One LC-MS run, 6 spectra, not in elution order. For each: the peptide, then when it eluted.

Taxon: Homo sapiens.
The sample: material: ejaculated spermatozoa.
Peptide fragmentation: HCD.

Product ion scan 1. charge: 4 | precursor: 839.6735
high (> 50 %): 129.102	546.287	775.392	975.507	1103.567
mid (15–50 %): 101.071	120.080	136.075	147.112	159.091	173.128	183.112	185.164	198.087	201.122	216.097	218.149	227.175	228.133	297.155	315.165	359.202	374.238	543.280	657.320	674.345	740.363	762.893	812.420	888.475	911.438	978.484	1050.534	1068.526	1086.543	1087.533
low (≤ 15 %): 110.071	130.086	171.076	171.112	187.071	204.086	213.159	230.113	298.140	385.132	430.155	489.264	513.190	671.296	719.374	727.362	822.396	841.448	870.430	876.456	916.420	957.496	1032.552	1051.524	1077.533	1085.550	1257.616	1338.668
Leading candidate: VTNPDGSPAYRVPVAVQGEDTVQSLTQGDGVAK - secure
Annotation:
* 101.071 = imm(Q)
* 129.102 = y1-H2O
* 130.086 = y1-NH3
* 136.075 = imm(Y)
* 147.112 = y1
* 171.112 = int VA
* 173.128 = a2
* 183.112 = b2-H2O
* 187.071 = int GE
* 198.087 = int TN-H2O
* 201.122 = b2
* 216.097 = int TN
* 218.149 = y2
* 228.133 = int VQ
* 230.113 = int TQ
* 297.155 = b3-H2O
* 298.140 = b3-NH3
* 315.165 = b3
* 374.238 = y4
* 430.155 = int QGED
* 489.264 = y5
* 543.280 = y11-H2O^2+
* 546.287 = y6
* 657.320 = y7-NH3
* 671.296 = b7
* 674.345 = y7
* 762.893 = b15^2+
* 775.392 = y8
* 812.420 = b16^2+
* 876.456 = b17^2+
* 888.475 = y9
* 957.496 = y10-H2O
* 975.507 = y10
* 1068.526 = b21-H2O^2+
* 1085.550 = y11-H2O
* 1086.543 = y11-NH3
* 1103.567 = y11
* 1257.616 = b12
Recorded at 61.0 min

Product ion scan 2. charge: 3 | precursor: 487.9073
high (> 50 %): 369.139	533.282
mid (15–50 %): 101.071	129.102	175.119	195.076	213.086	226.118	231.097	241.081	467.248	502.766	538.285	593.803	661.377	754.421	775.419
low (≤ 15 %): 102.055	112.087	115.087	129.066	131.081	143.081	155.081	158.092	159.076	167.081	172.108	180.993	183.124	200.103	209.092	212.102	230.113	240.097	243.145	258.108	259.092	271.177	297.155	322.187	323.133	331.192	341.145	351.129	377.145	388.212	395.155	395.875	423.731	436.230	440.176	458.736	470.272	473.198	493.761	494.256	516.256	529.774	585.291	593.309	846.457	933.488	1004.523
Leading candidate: EEQAASANKPNFR - secure
Annotation:
* 101.071 = imm(Q)
* 102.055 = a1
* 112.087 = imm(R-NH3)
* 115.087 = int AA-CO
* 131.081 = int AS-CO
* 143.081 = int AA
* 158.092 = y1-NH3
* 159.076 = int AS
* 172.108 = int QA-CO
* 175.119 = y1
* 200.103 = int QA
* 212.102 = int PN
* 230.113 = int AAS
* 231.097 = a2
* 240.097 = int EQ-H2O
* 241.081 = b2-H2O
* 243.145 = int NK
* 258.108 = int EQ
* 259.092 = b2
* 322.187 = y2
* 331.192 = y5^2+
* 369.139 = b3-H2O
* 388.212 = y6^2+
* 423.731 = y7^2+
* 436.230 = y3
* 440.176 = b4-H2O
* 458.736 = y8-NH3^2+
* 467.248 = y8^2+
* 493.761 = y9-H2O^2+
* 494.256 = y9-NH3^2+
* 502.766 = y9^2+
* 516.256 = y4-NH3
* 529.774 = y10-NH3^2+
* 533.282 = y4
* 538.285 = y10^2+
* 593.309 = y11-H2O^2+
* 593.803 = y11-NH3^2+
* 661.377 = y5
* 775.419 = y6
* 846.457 = y7
* 933.488 = y8
* 1004.523 = y9
Recorded at 12.0 min

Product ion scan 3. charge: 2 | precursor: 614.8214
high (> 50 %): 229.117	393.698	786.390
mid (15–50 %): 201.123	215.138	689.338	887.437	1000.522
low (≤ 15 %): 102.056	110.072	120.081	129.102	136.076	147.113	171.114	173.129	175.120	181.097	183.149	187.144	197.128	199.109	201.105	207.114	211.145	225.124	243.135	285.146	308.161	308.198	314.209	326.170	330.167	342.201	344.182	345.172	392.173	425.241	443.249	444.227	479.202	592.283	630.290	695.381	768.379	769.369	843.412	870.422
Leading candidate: VEITPPISC[Carbamidomethyl]GR - secure
Annotation:
* 102.056 = imm(E)
* 171.114 = int TP-CO
* 175.120 = y1
* 181.097 = int TP-H2O
* 183.149 = int PI-CO
* 187.144 = int IT-CO
* 197.128 = int IT-H2O
* 199.109 = int TP
* 201.123 = a2
* 211.145 = int PI
* 215.138 = int IT
* 225.124 = int EI-H2O
* 229.117 = b2
* 243.135 = int EI
* 308.198 = int PPI
* 314.209 = a3
* 326.170 = int EIT-H2O
* 342.201 = b3
* 344.182 = int EIT
* 345.172 = y6^2+
* 392.173 = y3
* 393.698 = y7^2+
* 425.241 = b4-H2O
* 443.249 = b4
* 444.227 = y8^2+
* 479.202 = y4
* 592.283 = y5
* 689.338 = y6
* 768.379 = y7-H2O
* 769.369 = y7-NH3
* 786.390 = y7
* 887.437 = y8
* 1000.522 = y9
Recorded at 43.6 min

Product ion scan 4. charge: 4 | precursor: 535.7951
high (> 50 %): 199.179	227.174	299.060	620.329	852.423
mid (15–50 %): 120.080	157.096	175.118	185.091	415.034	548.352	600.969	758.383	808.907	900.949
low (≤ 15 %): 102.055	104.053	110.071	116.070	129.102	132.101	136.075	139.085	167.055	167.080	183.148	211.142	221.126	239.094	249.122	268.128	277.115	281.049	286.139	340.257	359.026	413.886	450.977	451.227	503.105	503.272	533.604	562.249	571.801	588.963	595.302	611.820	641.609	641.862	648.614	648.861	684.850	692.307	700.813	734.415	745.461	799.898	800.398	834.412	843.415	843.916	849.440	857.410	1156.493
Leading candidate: IIIPSTFEPHRDADFLLR - secure
Annotation:
* 102.055 = imm(E)
* 110.071 = imm(H)
* 120.080 = imm(F)
* 157.096 = int PS-CO
* 167.080 = int PS-H2O
* 175.118 = y1
* 183.148 = int IP-CO
* 185.091 = int PS
* 199.179 = a2
* 211.142 = int IP
* 221.126 = int TF-CO
* 227.174 = b2
* 249.122 = int TF
* 268.128 = int PST-H2O
* 277.115 = int FE
* 286.139 = int PST
* 340.257 = b3
* 413.886 = y10^3+
* 450.977 = y15^4+
* 451.227 = y15^4+ isotope
* 503.272 = y8^2+
* 548.352 = y4
* 562.249 = int PSTFE
* 571.801 = y9^2+
* 600.969 = y15^3+
* 611.820 = y10-NH3^2+
* 620.329 = y10^2+
* 684.850 = y11^2+
* 692.307 = int PHRDAD
* 734.415 = y6
* 758.383 = y12^2+
* 799.898 = y13-H2O^2+
* 800.398 = y13-NH3^2+
* 808.907 = y13^2+
* 843.415 = y14-H2O^2+
* 843.916 = y14-NH3^2+
* 849.440 = y7
* 852.423 = y14^2+
* 900.949 = y15^2+
Recorded at 64.8 min

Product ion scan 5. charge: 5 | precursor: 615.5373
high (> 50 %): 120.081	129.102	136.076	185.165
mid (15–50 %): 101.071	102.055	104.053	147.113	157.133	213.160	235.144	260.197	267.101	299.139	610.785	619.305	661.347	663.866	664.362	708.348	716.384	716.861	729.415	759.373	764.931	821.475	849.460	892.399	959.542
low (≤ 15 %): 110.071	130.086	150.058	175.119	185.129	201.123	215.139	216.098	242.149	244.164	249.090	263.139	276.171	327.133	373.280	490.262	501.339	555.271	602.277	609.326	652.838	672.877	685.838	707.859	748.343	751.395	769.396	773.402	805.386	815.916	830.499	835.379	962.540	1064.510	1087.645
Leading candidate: LVANRDKEYQSQIALQEKESEIQLLK - secure
Annotation:
* 101.071 = imm(Q)
* 102.055 = imm(E)
* 129.102 = y1-H2O
* 130.086 = y1-NH3
* 136.076 = imm(Y)
* 147.113 = y1
* 157.133 = int IA-CO
* 185.129 = int IA
* 185.165 = a2
* 213.160 = b2
* 216.098 = int QS
* 242.149 = int QI
* 260.197 = y2
* 373.280 = y3
* 501.339 = y4
* 652.838 = b11^2+
* 663.866 = y11-H2O^2+
* 664.362 = y11-NH3^2+
* 672.877 = y11^2+
* 707.859 = b12-H2O^2+
* 708.348 = b12-NH3^2+
* 716.861 = b12^2+
* 729.415 = y12^2+
* 764.931 = y13^2+
* 773.402 = b13^2+
* 821.475 = y14^2+
* 830.499 = y7
* 959.542 = y8
* 1087.645 = y9
Recorded at 55.1 min

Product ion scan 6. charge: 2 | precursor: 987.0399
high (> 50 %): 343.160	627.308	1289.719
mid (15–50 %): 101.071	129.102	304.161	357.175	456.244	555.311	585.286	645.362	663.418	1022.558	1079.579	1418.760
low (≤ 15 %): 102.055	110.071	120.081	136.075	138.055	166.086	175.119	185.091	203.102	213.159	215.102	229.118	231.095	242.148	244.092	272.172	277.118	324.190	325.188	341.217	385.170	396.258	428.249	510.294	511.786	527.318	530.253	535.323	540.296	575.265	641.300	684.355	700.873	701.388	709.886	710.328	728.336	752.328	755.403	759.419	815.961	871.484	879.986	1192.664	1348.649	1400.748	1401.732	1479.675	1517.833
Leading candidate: VDQLVEPLGPGLKPPEER - secure
Annotation:
* 101.071 = imm(Q)
* 102.055 = imm(E)
* 175.119 = y1
* 213.159 = int LV
* 215.102 = b2
* 229.118 = int VE
* 242.148 = int QL
* 244.092 = int DQ
* 304.161 = y2
* 325.188 = int LGPG
* 341.217 = int QLV
* 343.160 = b3
* 357.175 = int DQL
* 396.258 = int PGLK
* 428.249 = a4
* 456.244 = b4
* 511.786 = y9^2+
* 527.318 = a5
* 530.253 = y4
* 535.323 = int PLGPGL
* 540.296 = y10^2+
* 555.311 = b5
* 627.308 = y5
* 645.362 = y12^2+
* 684.355 = b6
* 700.873 = y13-H2O^2+
* 709.886 = y13^2+
* 755.403 = y6
* 759.419 = y14^2+
* 815.961 = y15^2+
* 879.986 = y16^2+
* 1022.558 = y9
* 1079.579 = y10
* 1192.664 = y11
* 1289.719 = y12
* 1400.748 = y13-H2O
* 1401.732 = y13-NH3
* 1418.760 = y13
* 1517.833 = y14
Recorded at 57.4 min